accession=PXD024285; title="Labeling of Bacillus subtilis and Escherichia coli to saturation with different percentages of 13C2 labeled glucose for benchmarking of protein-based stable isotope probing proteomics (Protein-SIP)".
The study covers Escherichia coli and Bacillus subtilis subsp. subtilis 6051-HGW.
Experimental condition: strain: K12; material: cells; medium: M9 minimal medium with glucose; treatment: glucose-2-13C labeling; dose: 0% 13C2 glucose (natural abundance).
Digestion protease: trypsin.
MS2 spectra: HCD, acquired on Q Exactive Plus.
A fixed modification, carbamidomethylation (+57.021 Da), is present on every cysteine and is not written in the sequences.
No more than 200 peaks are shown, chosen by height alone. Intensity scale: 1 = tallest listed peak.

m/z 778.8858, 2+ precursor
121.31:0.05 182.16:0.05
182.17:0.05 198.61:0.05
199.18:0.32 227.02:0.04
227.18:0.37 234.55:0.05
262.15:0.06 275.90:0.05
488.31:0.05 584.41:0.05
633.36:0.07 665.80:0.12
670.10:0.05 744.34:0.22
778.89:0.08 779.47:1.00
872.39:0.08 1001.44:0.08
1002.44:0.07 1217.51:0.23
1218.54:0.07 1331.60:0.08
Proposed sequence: IIISEEQGSNSHSR
Confidence: 90%
Mods: none
Molecular formula: C63H105N21O25
Calculated monoisotopic mass: 1555.7590 Da
Share of listed intensity explained: 49%
Bond coverage: 6 of 13
Measured neutral mass: 1555.757 Da
Fragment assignments: a2 at 199.18, b2 at 227.18, y2 at 262.15, y12++ at 665.80, y7 at 744.34, precursor++ at 778.89, y8 at 872.39, y9 at 1001.44, y9 13C at 1002.44, y11 at 1217.51